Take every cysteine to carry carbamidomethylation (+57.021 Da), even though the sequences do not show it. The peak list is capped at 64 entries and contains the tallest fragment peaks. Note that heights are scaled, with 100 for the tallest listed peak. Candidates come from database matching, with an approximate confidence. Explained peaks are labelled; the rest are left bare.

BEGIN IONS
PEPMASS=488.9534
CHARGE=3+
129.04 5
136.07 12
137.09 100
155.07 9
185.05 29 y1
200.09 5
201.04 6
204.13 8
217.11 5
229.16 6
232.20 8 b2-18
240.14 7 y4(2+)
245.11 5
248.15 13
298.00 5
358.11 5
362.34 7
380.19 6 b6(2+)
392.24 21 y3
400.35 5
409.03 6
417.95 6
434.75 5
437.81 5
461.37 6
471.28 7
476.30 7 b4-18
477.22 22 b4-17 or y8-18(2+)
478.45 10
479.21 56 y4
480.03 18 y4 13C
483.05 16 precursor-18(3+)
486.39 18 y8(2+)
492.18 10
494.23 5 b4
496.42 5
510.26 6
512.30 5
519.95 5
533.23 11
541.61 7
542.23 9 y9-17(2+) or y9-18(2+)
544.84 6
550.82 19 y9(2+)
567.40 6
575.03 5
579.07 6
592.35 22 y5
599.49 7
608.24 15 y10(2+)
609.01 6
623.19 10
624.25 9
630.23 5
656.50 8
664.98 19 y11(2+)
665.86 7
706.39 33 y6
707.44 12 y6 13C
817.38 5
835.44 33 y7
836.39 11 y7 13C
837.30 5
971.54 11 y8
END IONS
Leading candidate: K(+8)LDEK(+8)ENLSAK(+8)R(+10)
Confidence: almost certain
Mods: a heavy SILAC label on K1, a heavy SILAC label on K5, a heavy SILAC label on K11 and a heavy SILAC label on R12
Precursor mass error: -0.9 ppm
Protein: SUMO-activating enzyme subunit 2 (UBA2, Q9UBT2)
Location: 613-624
Stretches of unproven order: A10-K11

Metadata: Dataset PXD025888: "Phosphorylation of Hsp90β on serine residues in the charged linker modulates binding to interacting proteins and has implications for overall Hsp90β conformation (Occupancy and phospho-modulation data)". Sample source (organism): Homo sapiens. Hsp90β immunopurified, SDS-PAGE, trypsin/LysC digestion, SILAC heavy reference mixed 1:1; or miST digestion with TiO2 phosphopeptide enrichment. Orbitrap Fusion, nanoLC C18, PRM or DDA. Spectrometer: Orbitrap Fusion. Fragments were measured at unit resolution, so match them within 0.5 m/z.